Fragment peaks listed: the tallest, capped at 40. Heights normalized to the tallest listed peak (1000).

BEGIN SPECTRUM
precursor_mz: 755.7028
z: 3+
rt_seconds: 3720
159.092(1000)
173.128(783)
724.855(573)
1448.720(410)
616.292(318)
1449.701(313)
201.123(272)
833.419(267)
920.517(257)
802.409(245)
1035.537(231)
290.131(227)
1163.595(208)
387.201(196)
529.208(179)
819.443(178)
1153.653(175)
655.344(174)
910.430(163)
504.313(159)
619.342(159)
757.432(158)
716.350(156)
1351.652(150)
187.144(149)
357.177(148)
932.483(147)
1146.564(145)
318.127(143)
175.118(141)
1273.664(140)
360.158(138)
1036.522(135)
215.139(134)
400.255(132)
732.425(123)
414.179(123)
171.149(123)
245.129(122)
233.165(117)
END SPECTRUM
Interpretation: TVWMLDAPGMQDTSLDQTKK (high, 99%)
PTMs: none
Elemental formula: C97H157N25O33S2
Explained intensity: 65%
Cleavages seen: 11 of 19
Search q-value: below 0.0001
Measured neutral mass: 2264.087 Da
Order not fixed by the main ion series: T1-V2, M4-A7, G9-M10, Q17-K20
Assigned peaks: 504.313 (y4), 619.342 (y5 +D), 732.425 (y6 +L), 819.443 (y7 +S), 920.517 (y8 +T), 1035.537 (y9 +D), 1163.595 (y10 +Q), 1351.652 (y12 +GM), 1448.720 (y13 +P), 724.855 (y13(2+)), 201.123 (b2 +TV), 387.201 (b3 +W), 1146.564 (y10-NH3), 716.350 (y13-NH3(2+)), 173.128 (a2), 290.131 (internal WM-CO), 318.127 (internal WM), 357.177 (internal LDQ), 360.158 (internal MLD), 414.179 (internal PGMQ), 529.208 (internal PGMQD), 159.092 (W immonium)

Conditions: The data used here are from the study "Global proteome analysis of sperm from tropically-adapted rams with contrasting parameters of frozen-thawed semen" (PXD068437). The sample was taken from Ovis aries. Sample details: strain: hair sheep. The digest was prepared with trypsin. Mass spectrometer used: Q Exactive Plus.